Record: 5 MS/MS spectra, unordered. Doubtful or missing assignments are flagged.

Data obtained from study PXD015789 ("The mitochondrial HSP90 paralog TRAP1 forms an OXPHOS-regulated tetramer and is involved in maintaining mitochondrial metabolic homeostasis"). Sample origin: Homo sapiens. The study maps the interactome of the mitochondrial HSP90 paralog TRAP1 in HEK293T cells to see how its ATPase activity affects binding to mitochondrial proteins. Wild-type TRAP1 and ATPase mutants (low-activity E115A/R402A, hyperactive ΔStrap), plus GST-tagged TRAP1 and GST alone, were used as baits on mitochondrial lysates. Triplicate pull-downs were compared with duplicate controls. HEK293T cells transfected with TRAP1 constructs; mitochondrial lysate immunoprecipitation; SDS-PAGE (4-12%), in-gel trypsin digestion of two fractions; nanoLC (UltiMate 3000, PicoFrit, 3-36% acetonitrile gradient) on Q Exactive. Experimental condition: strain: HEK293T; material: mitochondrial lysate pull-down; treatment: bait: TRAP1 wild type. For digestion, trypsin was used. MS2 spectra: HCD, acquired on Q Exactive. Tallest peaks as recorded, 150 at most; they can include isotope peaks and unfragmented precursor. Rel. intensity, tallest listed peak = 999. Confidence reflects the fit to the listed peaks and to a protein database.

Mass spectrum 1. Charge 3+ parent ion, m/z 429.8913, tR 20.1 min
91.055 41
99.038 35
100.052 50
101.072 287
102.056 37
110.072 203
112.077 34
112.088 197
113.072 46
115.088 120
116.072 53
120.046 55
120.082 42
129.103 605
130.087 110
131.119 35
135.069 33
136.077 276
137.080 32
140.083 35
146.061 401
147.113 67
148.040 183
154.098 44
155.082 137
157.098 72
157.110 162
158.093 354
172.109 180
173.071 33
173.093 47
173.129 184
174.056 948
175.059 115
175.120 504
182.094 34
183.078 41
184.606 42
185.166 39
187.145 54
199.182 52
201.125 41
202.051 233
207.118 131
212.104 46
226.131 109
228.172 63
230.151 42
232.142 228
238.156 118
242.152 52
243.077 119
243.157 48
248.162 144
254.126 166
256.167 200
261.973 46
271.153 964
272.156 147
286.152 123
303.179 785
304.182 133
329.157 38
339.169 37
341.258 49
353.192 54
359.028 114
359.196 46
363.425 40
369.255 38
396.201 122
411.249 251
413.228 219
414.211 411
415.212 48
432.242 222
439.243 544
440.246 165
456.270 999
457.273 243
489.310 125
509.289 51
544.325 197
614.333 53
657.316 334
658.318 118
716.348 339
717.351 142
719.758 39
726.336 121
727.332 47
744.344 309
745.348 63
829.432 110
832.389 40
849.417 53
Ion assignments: y(1) +R = 175.120 | y(2) +G = 232.142 | y(3) +A = 303.179 | y(5) +LQ = 544.325 | y(7) +W[Dioxidation]S = 849.417 | b(2) +RN = 271.153 | b(3)++ +P = 184.606 | b(4) +A = 439.243 | b(5) +W[Dioxidation] = 657.316 | b(5)++ = 329.157 | b(6) +S = 744.344 | y(1)-H2O = 157.110 | y(1)-NH3 = 158.093 | y(3)-NH3 = 286.152 | y(4)-H2O = 413.228 | y(4)-NH3 = 414.211 | y(6)-NH3 = 614.333 | y(7)-NH3 = 832.389 | b(2)-NH3 = 254.126 | b(6)-H2O = 726.336 | a(4) = 411.249 | a(6) = 716.348 | immonium Q = 101.072 | immonium R-NH3 = 112.088 | b(2) 13C = 272.156 | y(3) 13C = 304.182 | y(4)-NH3 13C = 415.212 | b(4) 13C = 440.246 | b(5) 13C = 658.318 | a(6) 13C = 717.351 | b(6) 13C = 745.348
First choice: RNPAW[Dioxidation]SLQAGR
Chance of being right: 90%

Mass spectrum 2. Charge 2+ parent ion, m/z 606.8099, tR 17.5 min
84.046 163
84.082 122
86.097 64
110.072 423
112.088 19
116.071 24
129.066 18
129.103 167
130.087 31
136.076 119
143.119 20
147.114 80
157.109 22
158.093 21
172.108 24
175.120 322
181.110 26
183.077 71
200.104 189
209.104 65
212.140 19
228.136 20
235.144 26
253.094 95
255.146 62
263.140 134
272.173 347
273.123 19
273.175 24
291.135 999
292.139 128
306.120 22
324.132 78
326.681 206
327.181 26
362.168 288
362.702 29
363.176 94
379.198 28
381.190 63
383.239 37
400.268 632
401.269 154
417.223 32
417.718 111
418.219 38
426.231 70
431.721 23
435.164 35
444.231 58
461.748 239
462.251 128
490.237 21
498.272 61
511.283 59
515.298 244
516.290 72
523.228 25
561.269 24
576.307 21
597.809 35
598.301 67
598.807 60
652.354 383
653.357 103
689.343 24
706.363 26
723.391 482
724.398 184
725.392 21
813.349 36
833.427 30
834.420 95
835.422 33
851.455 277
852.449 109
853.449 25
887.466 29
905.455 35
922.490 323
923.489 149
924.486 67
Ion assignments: y(1) +R = 175.120 | y(2) +P = 272.173 | y(3) +K = 400.268 | y(4) +D = 515.298 | y(5) +H = 652.354 | y(5)++ = 326.681 | y(6) +A = 723.391 | y(7) +Q = 851.455 | y(7)++ = 426.231 | y(8) +A = 922.490 | y(8)++ = 461.748 | y(9)++ +V = 511.283 | b(2) +[Formyl]-YV = 291.135 | b(4) +AQ = 490.237 | b(5) +A = 561.269 | b(7) +HD = 813.349 | y(1)-H2O = 157.109 | y(1)-NH3 = 158.093 | y(2)-NH3 = 255.146 | y(3)-NH3 = 383.239 | y(4)-NH3 = 498.272 | y(6)-NH3 = 706.363 | y(7)-NH3 = 834.420 | y(7)-H2O++ = 417.223 | y(7)-NH3++ = 417.718 | y(8)-NH3 = 905.455 | b(2)-H2O = 273.123 | a(2) = 263.140 | parent-H2O++ = 597.809 | parent-NH3++ = 598.301 | int AQ-CO = 172.108 | int AH-CO = 181.110 | int AQ = 200.104 | int AH = 209.104 | int HD = 253.094 | int AHD = 324.132 | int HDK = 381.190 | immonium Q-NH3 = 84.046 | immonium K-NH3 = 84.082 | immonium H = 110.072 | immonium R-NH3 = 112.088 | immonium Y = 136.076 | y(2) 13C = 273.175 | b(2) 13C = 292.139 | y(5)++ 13C = 327.181 | y(3) 13C = 401.269 | y(7)-NH3++ 13C = 418.219 | y(8)++ 13C = 462.251 | parent-NH3++ 13C = 598.807 | y(5) 13C = 653.357 | y(6) 13C = 724.398 | y(7)-NH3 13C = 835.422 | y(8) 13C = 923.489 | y(8) 13C2 = 924.486
First choice: [Formyl]-YVAQAHDKPR
Chance of being right: 90%

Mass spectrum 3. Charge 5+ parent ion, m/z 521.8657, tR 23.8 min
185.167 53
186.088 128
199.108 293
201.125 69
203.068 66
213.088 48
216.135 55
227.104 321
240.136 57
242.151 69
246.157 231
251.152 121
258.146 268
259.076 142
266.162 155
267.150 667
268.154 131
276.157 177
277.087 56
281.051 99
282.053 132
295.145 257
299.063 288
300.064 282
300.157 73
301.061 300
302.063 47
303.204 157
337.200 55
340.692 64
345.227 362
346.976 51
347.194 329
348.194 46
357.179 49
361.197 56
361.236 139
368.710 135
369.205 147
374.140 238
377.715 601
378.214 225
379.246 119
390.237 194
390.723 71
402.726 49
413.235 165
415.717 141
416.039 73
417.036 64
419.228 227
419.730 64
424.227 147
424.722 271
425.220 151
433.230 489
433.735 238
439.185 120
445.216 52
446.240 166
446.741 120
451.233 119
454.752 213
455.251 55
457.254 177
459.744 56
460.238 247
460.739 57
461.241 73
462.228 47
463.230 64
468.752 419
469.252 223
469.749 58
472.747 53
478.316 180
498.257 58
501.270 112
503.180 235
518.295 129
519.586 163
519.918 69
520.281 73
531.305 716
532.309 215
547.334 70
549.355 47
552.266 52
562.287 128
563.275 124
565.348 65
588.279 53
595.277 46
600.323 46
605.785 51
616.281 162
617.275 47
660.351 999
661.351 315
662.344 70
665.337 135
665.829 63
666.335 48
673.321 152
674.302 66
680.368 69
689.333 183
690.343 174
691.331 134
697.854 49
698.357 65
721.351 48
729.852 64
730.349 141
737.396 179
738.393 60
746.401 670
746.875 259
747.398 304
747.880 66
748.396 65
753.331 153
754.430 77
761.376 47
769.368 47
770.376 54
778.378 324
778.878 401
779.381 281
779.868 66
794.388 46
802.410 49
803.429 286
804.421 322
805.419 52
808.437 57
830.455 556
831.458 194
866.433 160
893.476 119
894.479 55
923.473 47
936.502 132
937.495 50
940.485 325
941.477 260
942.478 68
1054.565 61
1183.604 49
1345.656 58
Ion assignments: y(2) +EK = 276.157 | y(3) +A = 347.194 | y(4) +N[Deamidated] = 462.228 | y(5) +T = 563.275 | y(6) +Q = 691.331 | y(7) +L = 804.421 | y(8) +H = 941.477 | y(9) +I = 1054.565 | y(10) +E = 1183.604 | y(11)++ +M[Oxidation] = 665.829 | y(12)++ +E = 730.349 | y(13)++ +P = 778.878 | y(13)+++ = 519.586 | b(2) +HK = 266.162 | b(3) +L = 379.246 | b(4) +V = 478.316 | b(5) +S = 565.348 | b(6) +D = 680.368 | b(6)++ = 340.692 | b(7) +G = 737.396 | b(7)++ = 369.205 | b(8)++ +Q = 433.230 | b(9) +A = 936.502 | b(9)++ = 468.752 | y(2)-H2O = 258.146 | y(6)-H2O = 673.321 | y(6)-NH3 = 674.302 | y(8)-H2O = 923.473 | y(12)-H2O++ = 721.351 | y(13)-CH4SO++ = 746.875 | b(3)-H2O = 361.236 | b(5)-H2O = 547.334 | b(8)-H2O++ = 424.227 | b(8)-NH3++ = 424.722 | b(9)-H2O++ = 459.744 | b(9)-NH3++ = 460.238 | int PEM[Oxidation] = 374.140 | int PEM[Oxidation]EIH = 753.331 | y(3) 13C = 348.194 | b(8)-NH3++ 13C = 425.220 | b(8)++ 13C = 433.735 | b(9)-NH3++ 13C = 460.739 | b(9)++ 13C = 469.252 | b(9)++ 13C2 = 469.749 | y(13)+++ 13C = 519.918 | y(11)++ 13C = 666.335 | b(7) 13C = 738.393 | y(13)++ 13C = 779.381 | y(7) 13C = 805.419 | y(8) 13C = 942.478
First choice: HKLVSDGQALPEM[Oxidation]EIHLQTN[Deamidated]AEK
Chance of being right: 90%
Other contenders: HKLVSDGQALPEM[Oxidation]EIHLQ[Deamidated]TNAEK, 10%

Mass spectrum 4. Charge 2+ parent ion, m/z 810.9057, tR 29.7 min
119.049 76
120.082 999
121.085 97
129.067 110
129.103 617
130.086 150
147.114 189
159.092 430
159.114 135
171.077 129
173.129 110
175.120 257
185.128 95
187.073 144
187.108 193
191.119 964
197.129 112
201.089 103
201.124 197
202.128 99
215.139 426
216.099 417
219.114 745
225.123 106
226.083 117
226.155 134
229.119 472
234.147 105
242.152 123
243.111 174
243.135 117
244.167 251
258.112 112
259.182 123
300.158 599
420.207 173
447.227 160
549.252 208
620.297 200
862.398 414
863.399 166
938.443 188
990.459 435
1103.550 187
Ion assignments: y(1) +K = 147.114 | y(2) +S = 234.147 | y(4) +AS[Formyl] = 420.207 | y(5) +E = 549.252 | y(6) +A = 620.297 | y(8) +NQ = 862.398 | y(9) +Q = 990.459 | y(10) +L = 1103.550 | b(2) +AF = 219.114 | b(4) +LD = 447.227 | y(1)-H2O = 129.103 | y(1)-NH3 = 130.086 | a(2) = 191.119 | int AL = 185.128 | int DA = 187.073 | int AE = 201.089 | int LD-CO = 201.124 | int LD = 229.119 | int LQ = 242.152 | int QN = 243.111 | int LDA = 300.158 | immonium F = 120.082 | immonium F 13C = 121.085 | y(8) 13C = 863.399
First choice: AFLDALQNQAEAS[Formyl]SK
Chance of being right: 80%
Other contenders: AFLDALQNQAEASS[Formyl]K, 5%

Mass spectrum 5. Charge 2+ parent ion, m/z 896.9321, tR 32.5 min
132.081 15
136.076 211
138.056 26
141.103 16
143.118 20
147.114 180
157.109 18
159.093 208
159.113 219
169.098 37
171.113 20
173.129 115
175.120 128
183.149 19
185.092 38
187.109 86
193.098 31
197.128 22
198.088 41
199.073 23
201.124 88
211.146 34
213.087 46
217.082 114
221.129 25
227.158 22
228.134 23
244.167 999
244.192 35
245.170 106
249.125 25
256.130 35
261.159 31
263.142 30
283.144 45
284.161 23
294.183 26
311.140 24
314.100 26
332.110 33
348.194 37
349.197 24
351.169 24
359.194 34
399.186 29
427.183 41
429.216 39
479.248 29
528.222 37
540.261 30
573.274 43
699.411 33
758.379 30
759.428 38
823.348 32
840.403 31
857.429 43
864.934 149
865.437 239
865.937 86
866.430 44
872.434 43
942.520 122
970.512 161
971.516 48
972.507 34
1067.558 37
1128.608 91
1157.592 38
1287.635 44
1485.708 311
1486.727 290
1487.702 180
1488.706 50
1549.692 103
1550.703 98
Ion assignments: y(1) +K = 147.114 | y(2) +P = 244.167 | y(3) +D = 359.194 | y(6) +WMM[Oxidation] = 823.348 | b(7) = 857.429 | b(7)++ = 429.216 | b(8) +I = 970.512 | b(10) +WM = 1287.635 | b(12) +M[Oxidation]D = 1549.692 | y(5)-CH4SO = 573.274 | y(7)-CH4SO = 872.434 | b(3)-NH3 = 427.183 | b(4)-NH3 = 528.222 | b(7)-NH3 = 840.403 | a(8) = 942.520 | parent-CH4SO++ = 864.934 | immonium W = 159.093 | y(2) 13C = 245.170 | parent-CH4SO++ 13C = 865.437 | parent-CH4SO++ 13C2 = 865.937 | b(8) 13C = 971.516 | b(12) 13C = 1550.703
First choice: [Acetyl]-RMNTLQAIWMM[Oxidation]DPK
Chance of being right: 35%